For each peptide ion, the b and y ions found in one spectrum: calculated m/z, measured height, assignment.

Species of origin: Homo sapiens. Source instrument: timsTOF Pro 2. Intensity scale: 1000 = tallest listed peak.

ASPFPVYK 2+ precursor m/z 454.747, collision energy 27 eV
	310.176 / 236 (y2)
	409.245 / 81 (y3)
	506.297 / 1000 (y4)
	599.319 / 58 (b6)
	653.366 / 405 (y5)
	750.419 / 584 (y6)
	762.382 / 13 (b7)
	837.451 / 32 (y7)

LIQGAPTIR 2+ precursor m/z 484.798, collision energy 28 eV
	288.203 / 32 (y2)
	355.234 / 27 (b3)
	389.251 / 102 (y3)
	412.255 / 22 (b4)
	486.303 / 152 (y4)
	557.341 / 88 (y5)
	614.362 / 521 (y6)
	742.421 / 1000 (y7)
	855.505 / 46 (y8)

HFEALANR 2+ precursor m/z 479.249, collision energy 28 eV
	285.135 / 102 (b2)
	289.162 / 44 (y2)
	360.199 / 154 (y3)
	414.177 / 64 (b3)
	473.283 / 121 (y4)
	485.214 / 98 (b4)
	544.320 / 141 (y5)
	598.298 / 141 (b5)
	669.336 / 154 (b6)
	673.363 / 1000 (y6)
	783.378 / 43 (b7)
	820.431 / 954 (y7)

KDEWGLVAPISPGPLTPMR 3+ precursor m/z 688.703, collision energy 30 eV
	357.702 / 417 (y6^2)
	365.182 / 479 (b6^2)
	403.212 / 313 (y3)
	434.739 / 792 (y8^2)
	450.235 / 570 (b8^2)
	478.255 / 288 (y9^2)
	498.761 / 264 (b9^2)
	504.260 / 184 (y4)
	555.303 / 607 (b10^2)
	583.324 / 362 (y11^2)
	598.819 / 681 (b11^2)
	616.273 / 215 (b5)
	617.344 / 288 (y5)
	618.842 / 386 (y12^2)
	647.346 / 405 (b12^2)
	675.856 / 503 (b13^2)
	714.397 / 479 (y6)
	729.357 / 423 (b6)
	771.418 / 675 (y7)
	828.425 / 429 (b7)
	868.471 / 853 (y8)
	899.462 / 1000 (b8)
	955.503 / 429 (y9)
	996.515 / 68 (b9)
	1068.587 / 319 (y10)
	1109.599 / 239 (b10)
	1165.640 / 160 (y11)
	1196.631 / 356 (b11)

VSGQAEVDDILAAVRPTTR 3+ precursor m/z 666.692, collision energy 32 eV
	372.188 / 762 (b4)
	443.225 / 285 (b5)
	474.267 / 298 (y4)
	572.267 / 457 (b6)
	664.370 / 636 (y12^2)
	671.336 / 245 (b7)
	713.904 / 1000 (y13^2)
	778.426 / 417 (y14^2)
	813.944 / 292 (y15^2)
	877.973 / 338 (y16^2)
	906.484 / 470 (y17^2)
	950.000 / 497 (y18^2)